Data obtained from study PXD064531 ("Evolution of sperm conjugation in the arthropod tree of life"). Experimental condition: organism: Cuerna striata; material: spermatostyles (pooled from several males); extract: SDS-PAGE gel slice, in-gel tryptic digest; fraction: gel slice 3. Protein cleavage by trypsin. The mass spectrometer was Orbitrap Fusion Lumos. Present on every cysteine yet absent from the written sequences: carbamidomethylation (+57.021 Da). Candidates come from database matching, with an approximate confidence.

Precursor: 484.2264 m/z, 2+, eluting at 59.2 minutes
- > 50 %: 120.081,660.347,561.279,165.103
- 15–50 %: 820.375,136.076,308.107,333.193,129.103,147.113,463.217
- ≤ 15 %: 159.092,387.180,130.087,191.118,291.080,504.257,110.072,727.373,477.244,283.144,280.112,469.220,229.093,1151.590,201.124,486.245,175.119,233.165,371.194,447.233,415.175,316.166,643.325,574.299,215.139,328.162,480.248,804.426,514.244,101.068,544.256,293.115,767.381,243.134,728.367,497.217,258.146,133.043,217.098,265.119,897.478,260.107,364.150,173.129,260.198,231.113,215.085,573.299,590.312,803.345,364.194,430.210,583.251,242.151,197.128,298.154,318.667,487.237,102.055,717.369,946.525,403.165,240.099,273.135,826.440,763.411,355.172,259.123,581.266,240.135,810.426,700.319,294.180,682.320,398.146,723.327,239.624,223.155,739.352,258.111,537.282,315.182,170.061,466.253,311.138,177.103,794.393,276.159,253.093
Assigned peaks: 147.113 is y1 +K, 333.193 is y2 +W, 447.233 is y3 +N, 504.257 is y4 +G, 561.279 is y5 +G, 660.347 is y6 +V, 820.375 is y7 +C, 308.107 is b2 +FC, 129.103 is y1-H2O, 130.087 is y1-NH3, 315.182 is y2-H2O, 316.166 is y2-NH3, 430.210 is y3-NH3, 486.245 is y4-H2O, 544.256 is y5-NH3, 643.325 is y6-NH3, 280.112 is a2, 229.093 is internal-GGN, 260.107 is internal-CV, 328.162 is internal-VGGN, 415.175 is internal-GGNW, 120.081 is Imm-F, 133.043 is Imm-C(cam), 159.092 is Imm-W
Interpretation: FCVGGNWK 99%
Mass error: +0.1 ppm
Intensity explained: 53%
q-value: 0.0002
Precursor neutral mass: 966.438 Da